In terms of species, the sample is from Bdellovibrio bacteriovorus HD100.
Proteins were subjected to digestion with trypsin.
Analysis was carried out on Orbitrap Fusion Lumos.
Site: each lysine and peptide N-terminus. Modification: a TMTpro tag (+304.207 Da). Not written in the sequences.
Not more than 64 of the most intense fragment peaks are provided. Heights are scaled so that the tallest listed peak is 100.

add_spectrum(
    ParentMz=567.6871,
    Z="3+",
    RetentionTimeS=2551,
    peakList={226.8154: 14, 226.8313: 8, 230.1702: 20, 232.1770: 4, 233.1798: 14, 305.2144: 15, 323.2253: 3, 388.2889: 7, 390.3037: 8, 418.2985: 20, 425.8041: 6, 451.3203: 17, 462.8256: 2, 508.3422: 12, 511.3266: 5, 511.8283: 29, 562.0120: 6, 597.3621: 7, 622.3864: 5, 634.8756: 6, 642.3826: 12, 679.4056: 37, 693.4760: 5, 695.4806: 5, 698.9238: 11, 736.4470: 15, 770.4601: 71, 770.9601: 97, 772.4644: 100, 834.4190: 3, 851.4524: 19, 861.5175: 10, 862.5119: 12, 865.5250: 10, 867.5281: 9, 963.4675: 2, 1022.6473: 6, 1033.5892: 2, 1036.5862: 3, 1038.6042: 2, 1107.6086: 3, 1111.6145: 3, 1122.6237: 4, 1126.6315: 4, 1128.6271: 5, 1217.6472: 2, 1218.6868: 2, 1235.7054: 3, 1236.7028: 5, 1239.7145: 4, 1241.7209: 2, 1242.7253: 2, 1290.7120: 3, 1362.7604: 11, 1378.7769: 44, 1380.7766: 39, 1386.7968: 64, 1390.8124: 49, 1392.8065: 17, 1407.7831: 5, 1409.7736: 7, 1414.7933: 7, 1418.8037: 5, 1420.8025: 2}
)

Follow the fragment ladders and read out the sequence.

Charge 3+ and m/z 567.6871 put the neutral mass of the precursor at 1700.039 Da.

y series | from C-terminus | start H2O + H+ (19.018):
y1 451.3203: +432.3025 = K(+304.21)
y2 508.3422: +57.0219 = G
y3 622.3864: +114.0442 = N
y4 679.4056: +57.0192 = G
y6 851.4524: +172.0468 = possibly D + G (order not shown)
Remainder from the last y ion to MH+: 849.59 = possibly K(+304.21) + L/I, after taking off the terminal +304.21 (order not shown)

b ladder from the N-terminus, baseline proton = 1.007:
b1 418.2985: +417.2912 = L/I with the terminal +304.21
b ion 1022.6473: +604.3488 = a gap, left open

Across the two ladders, b 418.2985 to the complement of y 851.4524: 432.30 = K(+304.21)

These singly charged ions give only part of the sequence: LK[172.0468]GNGK. Each L may be isoleucine.

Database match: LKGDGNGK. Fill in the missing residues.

Gap 172.0468 -> GD (172.048)
Whole peptide: calculated 1700.040 Da, measured 1700.039.

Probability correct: 99%
Peaks accounted for:
y1+ 451.3203
y2+ 508.3422
y3+ 622.3864
y4+ 679.4056
y6+ 851.4524
y7++ 642.3826
b1+ 418.2985
b2++ 425.8041
b4+ 1022.6473
b4++ 511.8283
b6++ 597.3621
a1+ 390.3037
precursor-NH3+++ 562.0120
intact tag 305.2144